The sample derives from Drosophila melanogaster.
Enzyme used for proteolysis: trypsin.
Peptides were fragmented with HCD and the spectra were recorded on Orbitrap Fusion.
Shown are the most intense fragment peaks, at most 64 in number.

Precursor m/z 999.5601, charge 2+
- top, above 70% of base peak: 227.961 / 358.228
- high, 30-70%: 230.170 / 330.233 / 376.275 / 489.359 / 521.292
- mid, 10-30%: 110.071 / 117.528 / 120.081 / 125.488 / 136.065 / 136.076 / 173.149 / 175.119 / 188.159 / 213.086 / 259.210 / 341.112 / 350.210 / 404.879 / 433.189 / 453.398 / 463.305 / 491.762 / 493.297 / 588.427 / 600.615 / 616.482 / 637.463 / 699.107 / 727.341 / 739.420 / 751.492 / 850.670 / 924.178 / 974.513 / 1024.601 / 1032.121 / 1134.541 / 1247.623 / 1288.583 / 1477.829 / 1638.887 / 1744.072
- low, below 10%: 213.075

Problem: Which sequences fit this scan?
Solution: [TMT6plex]-QYPGGLEC[Carbamidomethyl]LYVIK[TMT6plex] 99%

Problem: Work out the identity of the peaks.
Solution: 358.228 [b1]; 230.170 [tag ion]; 521.292 [b2]; 376.275 [y1]; 489.359 [y2]; 330.233 [a1]; 1477.829 [y11]; 493.297 [a2]; 751.492 [y4]; 1134.541 [b8]; 136.076 [immonium Y]; 974.513 [b7]; 588.427 [y3]; 1247.623 [b9]; 1024.601 [y6]; 739.420 [y11++]

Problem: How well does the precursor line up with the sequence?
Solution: -0.3 ppm, based on a calculated m/z of 999.5604.

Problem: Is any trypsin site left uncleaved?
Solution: No missed sites.

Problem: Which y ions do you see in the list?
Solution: y1, y2, y3, y4, y6 and y11.

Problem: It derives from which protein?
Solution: Uninflatable, isoform C (uif, E1JHA6), residues 347 to 359.